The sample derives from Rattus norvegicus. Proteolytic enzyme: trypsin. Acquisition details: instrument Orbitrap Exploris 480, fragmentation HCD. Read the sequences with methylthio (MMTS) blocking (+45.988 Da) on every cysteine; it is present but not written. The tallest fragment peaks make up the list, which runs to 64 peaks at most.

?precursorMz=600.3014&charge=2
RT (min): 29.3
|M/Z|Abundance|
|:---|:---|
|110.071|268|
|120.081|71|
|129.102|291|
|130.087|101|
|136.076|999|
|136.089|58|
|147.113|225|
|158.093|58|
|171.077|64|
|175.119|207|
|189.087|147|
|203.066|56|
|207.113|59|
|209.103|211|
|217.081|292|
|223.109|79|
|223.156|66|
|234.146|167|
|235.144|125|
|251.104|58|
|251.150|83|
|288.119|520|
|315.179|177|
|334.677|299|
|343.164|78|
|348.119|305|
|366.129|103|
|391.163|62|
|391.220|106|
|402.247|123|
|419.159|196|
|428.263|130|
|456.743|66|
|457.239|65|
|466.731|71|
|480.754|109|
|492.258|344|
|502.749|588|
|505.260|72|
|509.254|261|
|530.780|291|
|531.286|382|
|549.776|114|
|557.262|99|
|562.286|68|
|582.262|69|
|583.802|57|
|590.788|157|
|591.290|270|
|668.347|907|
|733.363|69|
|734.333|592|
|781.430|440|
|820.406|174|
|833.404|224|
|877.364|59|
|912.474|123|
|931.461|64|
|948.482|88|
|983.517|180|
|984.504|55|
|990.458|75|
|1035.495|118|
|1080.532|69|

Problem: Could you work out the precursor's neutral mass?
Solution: With 1.00728 as the proton mass, (m/z − 1.00728) × 2 = 1198.588 Da.

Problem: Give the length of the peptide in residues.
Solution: 11 residues long.

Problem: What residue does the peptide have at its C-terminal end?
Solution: R, that is, arginine.

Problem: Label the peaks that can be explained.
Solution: 175.119 -> y1 | 668.347 -> y6 | 334.677 -> y6^2 | 781.430 -> y7 | 391.220 -> y7^2 | 912.474 -> y8 | 456.743 -> y8^2 | 983.517 -> y9 | 492.258 -> y9^2 | 217.081 -> b2 | 288.119 -> b3 | 419.159 -> b4 | 158.093 -> y1-17 | 189.087 -> a2 | 391.163 -> a4 | 591.290 -> p-18^2 | 110.071 -> immonium H

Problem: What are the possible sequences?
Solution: {"ESAMLGAHLDR": "85%"}

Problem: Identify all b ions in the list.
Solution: b2, b3 and b4.

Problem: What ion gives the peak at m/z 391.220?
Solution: What appears at m/z 391.220 is y7^2, namely the last 7 residues (LGAHLDR), charge 2+.